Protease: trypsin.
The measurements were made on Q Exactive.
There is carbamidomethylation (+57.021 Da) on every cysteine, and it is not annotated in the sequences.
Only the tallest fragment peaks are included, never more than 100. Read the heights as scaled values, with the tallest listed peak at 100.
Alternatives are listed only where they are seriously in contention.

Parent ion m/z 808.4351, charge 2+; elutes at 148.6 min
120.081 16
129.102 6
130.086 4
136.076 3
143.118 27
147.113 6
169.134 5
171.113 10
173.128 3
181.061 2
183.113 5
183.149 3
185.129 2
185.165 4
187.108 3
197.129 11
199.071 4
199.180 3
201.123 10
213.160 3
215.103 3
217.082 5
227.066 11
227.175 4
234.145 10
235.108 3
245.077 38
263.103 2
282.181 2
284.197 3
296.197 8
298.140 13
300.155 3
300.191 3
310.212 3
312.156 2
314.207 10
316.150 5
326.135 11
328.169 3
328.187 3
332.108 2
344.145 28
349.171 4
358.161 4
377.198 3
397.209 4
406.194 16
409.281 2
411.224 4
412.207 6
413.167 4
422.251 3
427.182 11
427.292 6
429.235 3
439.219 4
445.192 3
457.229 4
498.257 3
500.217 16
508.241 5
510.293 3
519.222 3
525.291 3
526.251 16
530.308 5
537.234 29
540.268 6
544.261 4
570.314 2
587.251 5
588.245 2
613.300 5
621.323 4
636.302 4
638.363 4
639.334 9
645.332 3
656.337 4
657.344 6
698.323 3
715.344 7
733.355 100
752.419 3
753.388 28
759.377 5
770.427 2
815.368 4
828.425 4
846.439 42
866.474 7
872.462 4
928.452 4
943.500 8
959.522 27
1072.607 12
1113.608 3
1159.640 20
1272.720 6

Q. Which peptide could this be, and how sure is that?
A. EDVLSLLLPVMGDSK
P(correct): 99%
Other candidates: none found

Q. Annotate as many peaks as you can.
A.
147.113: y1 +K
234.145: y2 +S
349.171: y3 +D
406.194: y4 +G
537.234: y5 +M
636.302: y6 +V
733.355: y7 +P
846.439: y8 +L
959.522: y9 +L
1072.607: y10 +L
1159.640: y11 +S
1272.720: y12 +L
245.077: b2 +ED
344.145: b3 +V
457.229: b4 +L
544.261: b5 +S
657.344: b6 +L
770.427: b7 +L
129.102: y1-H2O
130.086: y1-NH3
519.222: y5-H2O
715.344: y7-H2O
828.425: y8-H2O
227.066: b2-H2O
326.135: b3-H2O
439.219: b4-H2O
526.251: b5-H2O
639.334: b6-H2O
752.419: b7-H2O
217.082: a2
316.150: a3
429.235: a4
169.134: int(PV-CO)
173.128: int(LS-CO)
183.113: int(LS-H2O)
185.165: int(VL-CO)
187.108: int(DV-CO)
197.129: int(PV)
199.180: int(LL-CO)
201.123: int(LS)
213.160: int(VL)
215.103: int(DV)
227.175: int(LL)
282.181: int(VLS-H2O)
296.197: int(LSL-H2O)
300.191: int(VLS)
310.212: int(LPV)
314.207: int(LSL)
328.169: int(PVM)
328.187: int(DVL)
427.292: int(LSLL)
500.217: int(PVMGD)
587.251: int(PVMGDS)

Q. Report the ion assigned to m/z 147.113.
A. m/z 147.113 = y1; the last residue (K), charge 1+.

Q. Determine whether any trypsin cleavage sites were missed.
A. No missed sites.